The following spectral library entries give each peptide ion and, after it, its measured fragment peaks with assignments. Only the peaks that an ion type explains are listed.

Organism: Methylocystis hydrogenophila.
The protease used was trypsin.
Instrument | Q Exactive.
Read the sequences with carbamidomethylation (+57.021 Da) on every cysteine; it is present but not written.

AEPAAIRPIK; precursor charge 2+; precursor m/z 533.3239
  84.081 : 2 = imm. K-NH3
  102.055 : 3 = imm. E
  129.103 : 2 = y1-H2O+
  130.087 : 1 = y1-NH3+
  141.102 : 10 = PA-CO internal
  147.113 : 4 = y1+
  169.097 : 13 = PA internal
  173.092 : 20 = a2+
  201.087 : 14 = b2+
  240.134 : 5 = PAA internal
  357.250 : 2 = y3+
  384.758 : 2 = y7++
  424.772 : 2 = y8-NH3++
  433.285 : 100 = y8++
  488.800 : 5 = y9-H2O++
  509.320 : 2 = PAAIR internal
  513.350 : 3 = y4+
  626.434 : 5 = y5+
  697.471 : 21 = y6+
  768.510 : 17 = y7+
  865.562 : 27 = y8+
Confidence: high

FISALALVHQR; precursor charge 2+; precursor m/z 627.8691
  101.071 : 5 = imm. Q
  110.072 : 17 = imm. H
  120.081 : 75 = imm. F
  159.077 : 6 = SA internal
  173.129 : 5 = IS-CO internal
  175.120 : 22 = y1+
  201.124 : 6 = IS internal
  233.165 : 91 = a2+
  254.151 : 5 = ISA-H2O internal
  261.160 : 26 = b2+
  272.160 : 12 = ISA internal
  303.177 : 9 = y2+
  330.182 : 10 = b3-H2O+
  343.200 : 7 = SALA internal
  348.193 : 10 = b3+
  401.219 : 13 = b4-H2O+
  418.758 : 8 = y7++
  440.237 : 22 = y3+
  497.793 : 18 = y9++
  539.305 : 22 = y4+
  652.390 : 30 = y5+
  723.426 : 59 = y6+
  836.512 : 31 = y7+
  907.546 : 16 = y8+
  977.552 : 5 = y9-NH3+
  994.580 : 100 = y9+
Confidence: high

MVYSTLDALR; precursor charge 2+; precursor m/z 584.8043
  86.097 : 16 = imm. L/I
  104.053 : 22 = imm. M
  136.076 : 30 = imm. Y
  157.134 : 4 = AL-CO internal
  175.119 : 10 = y1+
  185.128 : 3 = AL internal
  187.144 : 2 = TL-CO internal
  189.087 : 1 = ST internal
  197.128 : 1 = TL-H2O internal
  203.121 : 100 = a2+
  215.139 : 1 = TL internal
  223.108 : 4 = YS-CO internal
  231.116 : 33 = b2+
  233.093 : 1 = YS-H2O internal
  235.143 : 3 = VY-CO internal
  251.102 : 4 = YS internal
  263.139 : 1 = VY internal
  288.202 : 2 = y2+
  335.697 : 2 = y6-H2O++
  359.240 : 13 = y3+
  394.179 : 3 = b3+
  474.267 : 9 = y4+
  587.352 : 10 = y5+
  688.399 : 16 = y6+
  757.419 : 2 = y7-H2O+
  775.430 : 37 = y7+
  920.487 : 4 = y8-H2O+
  921.474 : 2 = y8-NH3+
  938.494 : 76 = y8+
  1037.565 : 7 = y9+
Confidence: high

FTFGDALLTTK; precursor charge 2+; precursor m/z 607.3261
  84.081 : 4 = imm. K-NH3
  86.097 : 30 = imm. L/I
  120.081 : 100 = imm. F
  129.102 : 7 = y1-H2O+
  130.087 : 3 = y1-NH3+
  147.113 : 7 = y1+
  159.077 : 2 = DA-CO internal
  177.103 : 3 = FG-CO internal
  187.071 : 2 = DA internal
  197.128 : 2 = LT-H2O internal
  205.098 : 3 = FG internal
  215.139 : 2 = LT internal
  221.128 : 56 = a2+
  231.113 : 14 = b2-H2O+
  248.160 : 4 = y2+
  249.123 : 20 = b2+
  300.155 : 2 = DAL internal
  320.125 : 3 = FGD internal
  349.208 : 13 = y3+
  357.175 : 3 = GDAL internal
  378.180 : 3 = b3-H2O+
  391.162 : 2 = FGDA internal
  462.292 : 8 = y4+
  575.377 : 4 = y5+
  646.414 : 9 = y6+
  761.439 : 7 = y7+
  818.461 : 32 = y8+
  947.517 : 2 = y9-H2O+
  965.530 : 38 = y9+
  1066.581 : 8 = y10+
Confidence: high